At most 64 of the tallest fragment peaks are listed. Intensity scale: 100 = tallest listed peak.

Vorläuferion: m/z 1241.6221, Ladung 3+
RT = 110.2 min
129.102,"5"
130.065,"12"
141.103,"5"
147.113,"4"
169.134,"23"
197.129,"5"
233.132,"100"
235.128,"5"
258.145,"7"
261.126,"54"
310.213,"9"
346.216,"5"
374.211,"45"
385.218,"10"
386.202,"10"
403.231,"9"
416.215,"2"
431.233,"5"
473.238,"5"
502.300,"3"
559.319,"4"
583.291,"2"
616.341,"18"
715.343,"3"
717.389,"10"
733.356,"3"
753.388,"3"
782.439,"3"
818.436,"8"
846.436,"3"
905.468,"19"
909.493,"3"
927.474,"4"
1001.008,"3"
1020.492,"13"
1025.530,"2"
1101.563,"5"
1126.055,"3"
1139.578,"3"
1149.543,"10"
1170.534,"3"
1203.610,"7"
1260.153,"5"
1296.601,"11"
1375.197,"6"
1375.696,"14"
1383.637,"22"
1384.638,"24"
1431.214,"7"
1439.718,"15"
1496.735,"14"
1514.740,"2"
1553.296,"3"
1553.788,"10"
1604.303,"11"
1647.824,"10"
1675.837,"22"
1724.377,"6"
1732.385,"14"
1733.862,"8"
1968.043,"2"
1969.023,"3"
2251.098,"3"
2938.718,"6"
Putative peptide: M(ox)IIGSTNIETELRPSNNLNLLSFEDSTTGGVQQK
Match confidence: near certain
Theoretical neutral mass: 3721.8469 Da
Matched intensity: 66%
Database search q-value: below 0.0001
From protein: Bifunctional 3'-5' exonuclease/ATP-dependent helicase WRN (WRN, Q14191)
Residues: 298-331
Observed mass: 3721.844 Da
Stretches of unproven order: M1-I2, S5-N7, E9-L20
Annotation: 233.132 a(2), 261.126 b(2), 374.211 b(3), 1384.638 y(13) M+1, 1383.637 y(13), 905.468 y(9), 616.341 y(6), 1496.735 y(14), 1020.492 y(10), 1296.601 y(12), 1149.543 y(11), 717.389 y(7), 385.218 y(3)-H2O, 1553.788 b(14)-H2O, 386.202 y(3)-NH3, 310.213 b(3)-CH4SO, 403.231 y(3), 818.436 y(8), 258.145 y(2)-NH3, 129.102 y(1)-H2O, 346.216 a(3), 197.129 b(2)-CH4SO, 431.233 b(4), 559.319 y(5), 147.113 y(1), 846.436 b(8), 733.356 b(7), 502.300 y(4), 715.343 b(7)-H2O, 782.439 b(8)-CH4SO, 416.215 int(STNI)

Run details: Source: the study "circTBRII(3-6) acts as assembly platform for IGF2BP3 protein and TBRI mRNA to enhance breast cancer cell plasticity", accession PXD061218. Organism(s): Homo sapiens. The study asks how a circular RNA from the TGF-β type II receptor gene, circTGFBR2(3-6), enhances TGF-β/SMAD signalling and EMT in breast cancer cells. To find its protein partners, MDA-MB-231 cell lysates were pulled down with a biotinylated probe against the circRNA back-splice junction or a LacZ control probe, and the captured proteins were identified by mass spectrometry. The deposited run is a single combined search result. Experimental condition: strain: MDA-MB-231; material: cell lysate; extract: RNA pull-down with biotinylated antisense probe, on-bead tryptic digest. Enzymatic digestion was performed using trypsin. Data were collected with HCD fragmentation on Orbitrap Exploris 480.